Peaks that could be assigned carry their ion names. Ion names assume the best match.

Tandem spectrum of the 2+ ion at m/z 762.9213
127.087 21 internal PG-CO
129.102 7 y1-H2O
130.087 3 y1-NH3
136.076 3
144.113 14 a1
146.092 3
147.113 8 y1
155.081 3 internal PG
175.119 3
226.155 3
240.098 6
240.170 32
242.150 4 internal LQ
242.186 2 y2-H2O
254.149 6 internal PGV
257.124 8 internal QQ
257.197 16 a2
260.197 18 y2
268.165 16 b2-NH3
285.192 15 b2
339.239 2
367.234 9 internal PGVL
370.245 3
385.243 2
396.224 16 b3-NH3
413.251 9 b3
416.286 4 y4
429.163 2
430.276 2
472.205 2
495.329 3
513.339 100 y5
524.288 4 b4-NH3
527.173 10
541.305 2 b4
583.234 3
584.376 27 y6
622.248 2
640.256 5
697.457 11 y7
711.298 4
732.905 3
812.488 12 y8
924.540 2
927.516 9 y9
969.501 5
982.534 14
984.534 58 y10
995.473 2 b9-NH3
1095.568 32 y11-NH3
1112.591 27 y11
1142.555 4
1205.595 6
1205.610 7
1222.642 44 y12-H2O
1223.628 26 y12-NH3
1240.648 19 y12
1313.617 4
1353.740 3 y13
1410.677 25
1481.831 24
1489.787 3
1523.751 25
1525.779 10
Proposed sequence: K[Carbamyl]LQQGDDLAPGVLK
P(correct): 90%
Error: -1.8 ppm
Matched intensity: 71%
Backbone bonds with an ion: 12 of 13
Protein: DNA-directed RNA polymerase subunit beta (rpoB, Q51561)
Organism: Pseudomonas aeruginosa
Measured neutral mass: 1523.828 Da
Order taken from the database: G11-V12

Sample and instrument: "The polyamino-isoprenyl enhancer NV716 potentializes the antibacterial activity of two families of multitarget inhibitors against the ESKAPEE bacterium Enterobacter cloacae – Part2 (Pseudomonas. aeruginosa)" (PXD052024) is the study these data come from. The sample was obtained from Pseudomonas aeruginosa BWHPSA046. Sample conditions: strain: PAO1; material: total cell lysate; extract: streptavidin enrichment of desthiobiotin-clicked proteins. enzyme=trypsin. The spectra were recorded on Q Exactive Plus. Peaks come from MaxQuant's processed lists, in which most multiply charged fragments are given as 1+.